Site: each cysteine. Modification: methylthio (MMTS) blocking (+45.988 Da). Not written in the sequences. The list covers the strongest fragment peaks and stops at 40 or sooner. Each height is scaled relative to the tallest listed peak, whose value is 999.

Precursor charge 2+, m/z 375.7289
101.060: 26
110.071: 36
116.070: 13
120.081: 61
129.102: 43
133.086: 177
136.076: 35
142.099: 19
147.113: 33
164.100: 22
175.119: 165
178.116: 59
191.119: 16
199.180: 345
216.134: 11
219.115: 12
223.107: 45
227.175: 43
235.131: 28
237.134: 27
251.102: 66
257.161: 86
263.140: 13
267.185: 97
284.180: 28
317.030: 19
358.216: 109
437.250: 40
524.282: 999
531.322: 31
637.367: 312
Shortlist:
1. ILTGLHP (0.65)
Observed mass: 749.443 Da
Labelled peaks:
ion	m/z
imm H	110.071
y1	116.070
a2	199.180
b2	227.175
y5	524.282
y6	637.367

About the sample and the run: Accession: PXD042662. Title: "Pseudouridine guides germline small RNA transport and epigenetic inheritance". The sample analysed here came from Arabidopsis thaliana. Conditions of this sample: extract: anti-GFP immunoprecipitation. Proteins were digested with trypsin. What were the spectra measured on? Orbitrap Exploris 480.